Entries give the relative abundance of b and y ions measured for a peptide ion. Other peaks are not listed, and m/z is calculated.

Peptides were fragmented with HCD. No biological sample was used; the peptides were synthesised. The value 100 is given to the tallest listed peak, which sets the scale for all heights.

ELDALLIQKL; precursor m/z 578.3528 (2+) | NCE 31
132.102 8 y1
243.134 29 b2
260.197 100 y2
358.161 17 b3
388.255 58 y3
429.198 21 b4
501.340 72 y4
542.282 22 b5
614.424 99 y5
655.366 17 b6
727.508 45 y6
798.545 27 y7
913.572 82 y8

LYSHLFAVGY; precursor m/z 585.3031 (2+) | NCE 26
182.081 46 y1
239.103 100 y2
277.155 2 b2
338.171 10 y3
409.208 3 y4
416.721 4 b7++
466.255 1 b8++
494.766 1 b9++
501.246 3 b4
556.277 3 y5
614.330 11 b5
669.361 2 y6
761.398 14 b6
832.435 52 b7
893.452 6 y8
931.504 74 b8
988.525 31 b9
1056.515 2 y9

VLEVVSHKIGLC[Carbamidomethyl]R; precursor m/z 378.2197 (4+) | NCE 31
175.119 18 y1
213.160 16 b2
295.169 5 y7+++
309.673 1 y5++
324.180 15 y8+++
335.150 14 y2
342.202 13 b3
357.203 9 y9+++
373.721 12 y6++
390.225 2 y10+++
433.240 2 y11+++
441.271 3 b4
442.250 62 y7++
448.234 9 y3
485.766 97 y8++
505.255 91 y4
535.300 66 y9++
584.835 63 y10++
618.339 100 y5
649.356 33 y11++
746.434 66 y6
883.493 8 y7
970.525 14 y8
1069.594 3 y9

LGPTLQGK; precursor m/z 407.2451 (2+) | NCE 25
171.113 9 b2
204.134 2 y2
322.192 100 y6++
332.193 3 y3
350.703 7 y7++
445.277 6 y4
546.325 8 y5
643.377 20 y6
700.399 34 y7

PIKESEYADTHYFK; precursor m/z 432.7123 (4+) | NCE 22
147.113 9 y1
211.144 4 b2
278.160 2 b5++
294.181 4 y2
297.655 6 y4++
342.682 6 b6++
348.179 100 y5++
348.831 3 y8+++
405.693 3 y6++
424.213 10 b7++
424.535 7 b11+++
441.211 14 y7++
457.245 15 y3
459.732 2 b8++
468.282 2 b4
478.889 4 b12+++
506.568 15 y12+++
517.245 57 b9++
522.743 21 y8++
527.912 4 b13+++
544.263 24 y13+++
567.769 2 b10++
594.303 3 y4
630.780 1 y10++
636.299 4 b11++
684.356 3 b6
695.302 4 y11++
759.349 2 y12++
810.378 3 y6
881.415 1 y7

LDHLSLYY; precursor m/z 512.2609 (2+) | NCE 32
182.081 100 y1
345.145 20 y2
366.177 32 b3
479.261 19 b4
566.293 40 b5
679.377 46 b6
842.441 20 b7

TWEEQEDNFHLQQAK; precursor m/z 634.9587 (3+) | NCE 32
147.113 25 y1
218.150 29 y2
288.134 100 b2
346.208 18 y3
362.709 7 y6++
417.177 11 b3
436.243 2 y7++
474.267 24 y4
493.264 10 y8++
546.219 2 b4
550.778 11 y9++
587.351 34 y5
615.299 14 y10++
679.328 14 y11++
724.410 31 y6
743.850 21 y12++
808.371 43 y13++
871.478 10 y7
901.411 3 y14++
985.521 10 y8
1100.548 14 y9
1229.591 12 y10
1357.650 3 y11

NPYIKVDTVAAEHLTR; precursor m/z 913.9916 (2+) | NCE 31
175.119 8 y1
212.103 33 b2
276.167 5 y2
375.166 100 b3
389.251 4 y3
488.250 28 b4
526.310 23 y4
616.345 6 b5
655.352 7 y5
670.370 18 y12++
715.414 15 b6
726.389 13 y6
726.912 10 y13++
797.426 32 y7
808.444 10 y14++
830.441 6 b7
856.970 23 y15++
896.495 20 y8
997.543 33 y9
1030.557 2 b9
1112.569 61 y10
1211.638 69 y11
1339.733 71 y12
1452.817 23 y13
1615.880 4 y14

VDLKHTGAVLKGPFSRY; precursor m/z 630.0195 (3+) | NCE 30
182.081 4 y1
215.103 13 b2
328.187 4 b3
335.171 7 y5++
363.682 4 y6++
411.727 9 b8++
425.214 4 y3
427.730 22 y7++
461.261 15 b9++
484.272 7 y8++
517.803 7 b10++
533.806 2 y9++
572.283 5 y4
581.851 15 b11++
593.341 2 b5
597.835 7 y11++
610.362 13 b12++
648.359 18 y12++
669.336 31 y5
694.388 4 b6
716.888 49 y13++
726.357 100 y6
780.936 9 y14++
822.447 9 b8
837.478 5 y15++
854.452 24 y7
894.991 4 y16++
921.515 15 b9
967.536 9 y8
1034.599 15 b10
1194.663 2 y11

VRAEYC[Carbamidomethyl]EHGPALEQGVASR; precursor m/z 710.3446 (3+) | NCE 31
175.119 18 y1
333.188 6 y3
456.257 12 b4
489.278 29 y5
514.280 29 y10++
523.230 82 b8++
542.791 12 y11++
551.740 100 b9++
600.267 18 b10++
611.320 29 y12++
617.337 35 y6
619.320 12 b5
635.785 65 b11++
692.327 35 b12++
746.379 59 y7
756.849 24 b13++
779.350 18 b6
820.878 6 b14++
837.389 6 y15++
849.389 12 b15++
859.463 41 y8
898.923 6 b16++
908.393 76 b7
930.500 24 y9
937.429 12 y17++
1027.553 82 y10
1045.452 35 b8
1084.575 94 y11
1102.474 18 b9

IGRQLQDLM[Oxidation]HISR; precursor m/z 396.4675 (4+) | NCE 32
175.119 16 y1
228.140 2 b4++
256.651 56 y4++
262.151 46 y2
327.214 7 b3
330.168 16 y5++
375.235 69 y3
386.710 10 y6++
406.225 5 b7++
444.224 9 y7++
455.272 37 b4
490.593 26 y12+++
512.294 100 y4
568.357 9 b5
659.329 18 y5
772.413 3 y6
811.442 22 b7
887.440 2 y7

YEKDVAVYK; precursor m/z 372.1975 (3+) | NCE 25
147.113 44 y1
205.126 6 y3++
240.644 6 y4++
268.621 8 b4++
293.113 12 b2
310.176 100 y2
318.155 2 b5++
353.674 3 b6++
409.245 61 y3
411.740 14 y7++
421.208 3 b3
476.261 11 y8++
480.282 55 y4
536.235 28 b4
579.350 6 y5
635.304 18 b5
694.377 14 y6
706.341 14 b6
805.409 2 b7

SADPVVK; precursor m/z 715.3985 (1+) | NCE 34
147.113 8 y1
159.076 3 b2
246.181 45 y2
274.103 22 b3
345.250 5 y3
371.156 38 b4
442.302 100 y4
470.225 34 b5
557.329 6 y5
569.293 14 b6

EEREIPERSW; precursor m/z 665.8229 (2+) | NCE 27
520.262 22 b8++
536.780 22 y8++
601.302 78 y9++
657.320 100 b5
674.326 22 y5